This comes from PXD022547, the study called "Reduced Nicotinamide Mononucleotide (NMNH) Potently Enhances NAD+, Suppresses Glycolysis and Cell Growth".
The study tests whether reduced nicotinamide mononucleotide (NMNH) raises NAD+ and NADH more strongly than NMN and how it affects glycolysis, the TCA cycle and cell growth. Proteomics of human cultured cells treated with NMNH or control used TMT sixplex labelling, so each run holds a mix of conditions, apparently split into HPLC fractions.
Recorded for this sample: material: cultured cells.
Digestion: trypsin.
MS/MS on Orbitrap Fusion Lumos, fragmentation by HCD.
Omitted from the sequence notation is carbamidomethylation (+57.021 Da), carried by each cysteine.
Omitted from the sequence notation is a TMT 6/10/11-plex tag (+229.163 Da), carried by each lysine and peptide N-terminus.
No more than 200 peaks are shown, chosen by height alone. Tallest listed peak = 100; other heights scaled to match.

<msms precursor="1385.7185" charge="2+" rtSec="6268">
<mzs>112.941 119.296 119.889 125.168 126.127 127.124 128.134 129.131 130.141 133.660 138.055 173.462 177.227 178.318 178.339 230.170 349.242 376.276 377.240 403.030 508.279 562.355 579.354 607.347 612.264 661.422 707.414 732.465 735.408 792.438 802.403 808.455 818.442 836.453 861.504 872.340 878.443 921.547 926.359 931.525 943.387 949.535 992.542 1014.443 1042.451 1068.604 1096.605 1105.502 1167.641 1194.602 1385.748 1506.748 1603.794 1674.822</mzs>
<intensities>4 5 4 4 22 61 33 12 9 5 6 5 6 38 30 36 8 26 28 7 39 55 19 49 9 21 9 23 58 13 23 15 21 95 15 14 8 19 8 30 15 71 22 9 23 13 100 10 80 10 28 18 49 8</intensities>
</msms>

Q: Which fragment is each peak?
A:
reporter ion 126.127
reporter ion 127.124
reporter ion 128.134
reporter ion 129.131
reporter ion 130.141
intact tag 230.170
a1 349.242
y1 376.276
b1 377.240
b2 508.279
y2 562.355
a3 579.354
b3 607.347
internal-PPNTSD 612.264
y3 661.422
a4 707.414
y4 732.465
b4 735.408
y12^2+ 802.403
a5 808.455
b5-H2O 818.442
b5 836.453
y5 861.504
a6 921.547
b6-H2O 931.525
b6 949.535
y6 992.542
a7 1068.604
b7 1096.605
b8 1167.641
y8 1194.602
y11 1506.748
y12 1603.794
y13 1674.822

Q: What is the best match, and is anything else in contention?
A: FMVQTIFAPPNTSDMEAVWK (0.99)

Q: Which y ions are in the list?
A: y1, y2, y3, y4, y5, y6, y8, y11, y12 and y13.

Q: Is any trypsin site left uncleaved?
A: No.